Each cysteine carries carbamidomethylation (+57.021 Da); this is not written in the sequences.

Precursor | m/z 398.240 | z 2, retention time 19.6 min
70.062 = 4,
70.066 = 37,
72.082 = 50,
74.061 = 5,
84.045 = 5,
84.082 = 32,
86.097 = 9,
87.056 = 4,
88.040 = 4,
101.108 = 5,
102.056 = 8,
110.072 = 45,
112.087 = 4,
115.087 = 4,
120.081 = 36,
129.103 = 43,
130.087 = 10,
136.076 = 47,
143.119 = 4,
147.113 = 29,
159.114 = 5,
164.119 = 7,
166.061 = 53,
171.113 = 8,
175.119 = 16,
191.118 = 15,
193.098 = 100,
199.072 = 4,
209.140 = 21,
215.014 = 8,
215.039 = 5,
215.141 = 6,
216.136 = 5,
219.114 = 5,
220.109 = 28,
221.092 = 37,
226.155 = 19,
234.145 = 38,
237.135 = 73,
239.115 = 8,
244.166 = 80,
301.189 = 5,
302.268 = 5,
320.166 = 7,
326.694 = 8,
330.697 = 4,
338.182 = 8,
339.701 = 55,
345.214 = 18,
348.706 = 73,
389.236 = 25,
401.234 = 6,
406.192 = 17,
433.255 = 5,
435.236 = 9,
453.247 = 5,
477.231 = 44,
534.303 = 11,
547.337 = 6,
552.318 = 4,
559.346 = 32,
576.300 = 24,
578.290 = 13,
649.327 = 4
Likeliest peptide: VHTITPK (99%)
Formula: C36H62N10O10
Explained intensity: 54%
Cleavages seen: 6 of 6
Precursor neutral mass: 794.465 Da
Order not fixed by the main ion series: none
Identified fragments: 244.166 -> y(2); 348.706 -> y(6)++; 237.135 -> b(2); 339.701 -> y(6)-H2O++; 72.082 -> immonium V; 110.072 -> immonium H; 129.103 -> y(1)-H2O; 70.066 -> immonium P; 84.082 -> immonium K-NH3; 559.346 -> y(5); 147.113 -> y(1); 389.236 -> precursor-H2O++; 209.140 -> a(2); 226.155 -> y(2)-H2O; 345.214 -> y(3); 534.303 -> b(5)-H2O; 130.087 -> y(1)-NH3; 86.097 -> immonium L/I; 338.182 -> b(3); 239.115 -> int(HT); 215.141 -> int(TI); 453.247 -> int(HTIT); 433.255 -> b(4)-H2O; 74.061 -> immonium T; 101.108 -> immonium K; 552.318 -> b(5)

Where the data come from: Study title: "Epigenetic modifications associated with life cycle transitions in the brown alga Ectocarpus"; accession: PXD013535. Material from Ectocarpus siliculosus was analysed. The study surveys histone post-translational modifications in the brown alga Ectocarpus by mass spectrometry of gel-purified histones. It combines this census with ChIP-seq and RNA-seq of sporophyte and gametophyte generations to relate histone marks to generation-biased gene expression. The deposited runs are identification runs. Recorded for this sample: strain: Ec32; material: histones from isolated nuclei; extract: acid-extracted histones, SDS-PAGE gel band, protease digest. Proteins were proteolysed with trypsin. Acquired on Q Exactive HF-X with HCD.